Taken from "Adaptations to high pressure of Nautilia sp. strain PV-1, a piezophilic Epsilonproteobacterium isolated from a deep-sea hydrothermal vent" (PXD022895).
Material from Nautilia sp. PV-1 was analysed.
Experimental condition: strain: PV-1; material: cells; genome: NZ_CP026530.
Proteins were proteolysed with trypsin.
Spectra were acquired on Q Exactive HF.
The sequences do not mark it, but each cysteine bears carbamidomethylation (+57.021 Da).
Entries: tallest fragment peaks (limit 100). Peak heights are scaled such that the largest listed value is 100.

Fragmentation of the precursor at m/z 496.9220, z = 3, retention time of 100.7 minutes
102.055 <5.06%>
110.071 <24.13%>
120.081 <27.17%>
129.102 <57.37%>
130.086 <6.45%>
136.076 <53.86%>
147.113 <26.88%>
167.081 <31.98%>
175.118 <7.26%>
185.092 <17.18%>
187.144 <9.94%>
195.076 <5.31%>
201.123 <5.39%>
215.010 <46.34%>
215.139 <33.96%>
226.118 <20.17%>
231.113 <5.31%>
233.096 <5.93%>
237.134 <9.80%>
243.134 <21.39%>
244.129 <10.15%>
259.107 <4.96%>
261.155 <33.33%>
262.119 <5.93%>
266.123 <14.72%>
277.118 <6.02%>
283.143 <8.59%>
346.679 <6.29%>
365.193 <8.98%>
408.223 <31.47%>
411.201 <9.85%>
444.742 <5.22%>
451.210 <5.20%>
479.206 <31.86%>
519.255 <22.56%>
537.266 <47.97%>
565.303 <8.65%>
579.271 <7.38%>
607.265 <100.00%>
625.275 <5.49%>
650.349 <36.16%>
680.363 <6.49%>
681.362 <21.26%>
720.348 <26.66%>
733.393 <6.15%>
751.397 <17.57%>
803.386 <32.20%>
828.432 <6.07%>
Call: EMVHQLTLEFNK
Certainty: 0.99
Theoretical neutral mass: 1487.7442 Da | Explained intensity: 70% | Cleavages seen: 9 of 11 | Protein match: ATP synthase gamma chain (atpG, B9L7Y6) | Location: 259-270 | Measured neutral mass: 1487.744 Da | Residues whose order the peaks leave open: M2-V3, H4-Q5
Identified fragments:
102.055: a1+
110.071: imm. H
120.081: imm. F
129.102: y1-H2O+
130.086: y1-NH3+
147.113: y1+
187.144: LT-CO internal
215.139: LT internal
233.096: a2+
237.134: VH internal
243.134: LE internal
244.129: y2-NH3+
259.107: EF-H2O internal
261.155: y2+
262.119: FN internal
266.123: HQ internal
277.118: EF internal
365.193: VHQ internal
408.223: y3+
411.201: b7-H2O++
479.206: b4-H2O+
519.255: y4-H2O+
537.266: y4+
565.303: y9++
607.265: b5-H2O+
625.275: b5+
650.349: y5+
680.363: y11++
720.348: b6-H2O+
733.393: y6-H2O+
751.397: y6+